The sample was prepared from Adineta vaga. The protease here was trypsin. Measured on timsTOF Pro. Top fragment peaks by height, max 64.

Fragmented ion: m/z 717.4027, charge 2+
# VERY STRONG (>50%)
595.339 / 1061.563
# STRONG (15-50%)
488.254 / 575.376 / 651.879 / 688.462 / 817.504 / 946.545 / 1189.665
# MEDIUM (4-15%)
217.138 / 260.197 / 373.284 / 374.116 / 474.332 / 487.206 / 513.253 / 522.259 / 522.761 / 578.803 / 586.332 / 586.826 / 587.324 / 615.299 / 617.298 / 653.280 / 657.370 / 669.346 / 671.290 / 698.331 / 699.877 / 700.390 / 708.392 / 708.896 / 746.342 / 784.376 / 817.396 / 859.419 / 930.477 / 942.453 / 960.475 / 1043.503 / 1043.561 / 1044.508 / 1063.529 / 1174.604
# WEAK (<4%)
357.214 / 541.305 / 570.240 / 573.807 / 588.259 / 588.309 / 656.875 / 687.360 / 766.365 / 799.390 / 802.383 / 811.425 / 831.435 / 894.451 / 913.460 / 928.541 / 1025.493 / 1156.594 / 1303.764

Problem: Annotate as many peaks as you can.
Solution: a2 217.138, y2 260.197, internal LKD 357.214, y3 373.284, y4 474.332, internal DEEL 487.206, b4 488.254, b9-H2O 2+ 522.259, b9-H2O 2+ isotope 522.761, y5 575.376, b10-H2O 2+ 578.803, y10-H2O 2+ 586.332, y10-NH3 2+ 586.826, y10-NH3 2+ isotope 587.324, y10 2+ 595.339, b5 617.298, y11 2+ 651.879, y6 688.462, p-H2O 2+ 708.392, p-NH3 2+ 708.896, b6 746.342, y7 817.504, a7 831.435, b7 859.419, y8-H2O 928.541, b8-H2O 942.453, y8 946.545, b8 960.475, b9-H2O 1043.503, y9-H2O 1043.561, y9 1061.563, b10-H2O 1156.594, b10 1174.604, y10 1189.665

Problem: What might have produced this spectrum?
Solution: MLKDEELTTLIK
Chance of being right: 0.99